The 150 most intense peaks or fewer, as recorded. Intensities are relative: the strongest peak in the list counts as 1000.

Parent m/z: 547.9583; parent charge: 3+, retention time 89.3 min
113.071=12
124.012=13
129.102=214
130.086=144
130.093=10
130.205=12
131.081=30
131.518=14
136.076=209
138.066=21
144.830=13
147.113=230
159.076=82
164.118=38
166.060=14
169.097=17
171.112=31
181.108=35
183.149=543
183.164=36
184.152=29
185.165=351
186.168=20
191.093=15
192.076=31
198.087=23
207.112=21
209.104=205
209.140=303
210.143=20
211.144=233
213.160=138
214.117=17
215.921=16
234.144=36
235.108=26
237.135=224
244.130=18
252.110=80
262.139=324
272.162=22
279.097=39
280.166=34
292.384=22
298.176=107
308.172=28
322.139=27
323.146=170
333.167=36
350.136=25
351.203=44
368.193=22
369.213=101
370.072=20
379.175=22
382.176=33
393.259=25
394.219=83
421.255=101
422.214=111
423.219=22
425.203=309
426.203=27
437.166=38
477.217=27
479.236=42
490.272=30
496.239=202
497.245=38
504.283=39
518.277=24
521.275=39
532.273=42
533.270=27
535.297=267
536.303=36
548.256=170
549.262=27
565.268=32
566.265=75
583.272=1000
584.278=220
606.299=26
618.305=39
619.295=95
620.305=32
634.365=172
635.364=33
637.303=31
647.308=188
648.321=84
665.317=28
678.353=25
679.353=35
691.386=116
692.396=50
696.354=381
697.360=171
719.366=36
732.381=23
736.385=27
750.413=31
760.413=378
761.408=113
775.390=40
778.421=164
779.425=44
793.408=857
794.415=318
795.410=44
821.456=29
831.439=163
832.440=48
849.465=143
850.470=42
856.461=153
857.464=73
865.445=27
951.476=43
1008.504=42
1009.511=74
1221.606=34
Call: IVAHNVGSAPLSAYDK
How sure: high
Calculated monoisotopic mass: 1640.8522 Da
Precursor mass error: +0.5 ppm
Intensity explained: 76%
Cleavages seen: 13 of 15
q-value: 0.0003
Ion assignments: [(147.113, "y1 +K"), (262.139, "y2 +D"), (425.203, "y3 +Y"), (496.239, "y4 +A"), (583.272, "y5 +S"), (696.354, "y6 +L"), (793.408, "y7 +P"), (951.476, "y9 +SA"), (1008.504, "y10 +G"), (1221.606, "y12 +NV"), (213.160, "b2 +IV"), (421.255, "b4 +AH"), (535.297, "b5 +N"), (634.365, "b6 +V"), (691.386, "b7 +G"), (778.421, "b8 +S"), (849.465, "b9 +A"), (129.102, "y1-H2O"), (130.086, "y1-NH3"), (244.130, "y2-H2O"), (775.390, "y7-H2O"), (518.277, "b5-NH3"), (760.413, "b8-H2O"), (831.439, "b9-H2O"), (185.165, "a2"), (393.259, "a4"), (821.456, "a9"), (131.081, "SA-CO internal"), (159.076, "SA internal"), (169.097, "AP internal"), (171.112, "VA internal"), (181.108, "AH-CO internal"), (183.149, "PL-CO internal"), (207.112, "AY-CO internal"), (209.104, "AH internal"), (211.144, "PL internal"), (214.117, "NV internal"), (235.108, "AY internal"), (252.110, "HN internal"), (272.162, "LSA internal"), (279.097, "YD internal"), (280.166, "PLS-H2O internal"), (298.176, "PLS internal"), (308.172, "VAH internal"), (322.139, "SAY internal"), (323.146, "AHN internal"), (350.136, "AYD internal"), (369.213, "SAPL internal"), (422.214, "VAHN internal"), (437.166, "SAYD internal"), (532.273, "PLSAY internal"), (136.076, "immonium Y"), (184.152, "PL-CO internal isotope"), (186.168, "a2 isotope"), (423.219, "VAHN internal isotope"), (426.203, "y3 isotope"), (497.245, "y4 isotope"), (536.303, "b5 isotope"), (584.278, "y5 isotope"), (635.364, "b6 isotope"), (697.360, "y6 isotope"), (779.425, "b8 isotope"), (794.415, "y7 isotope"), (832.440, "b9-H2O isotope"), (850.470, "b9 isotope")]

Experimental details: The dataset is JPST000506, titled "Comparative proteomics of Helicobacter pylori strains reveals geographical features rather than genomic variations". Protease: trypsin.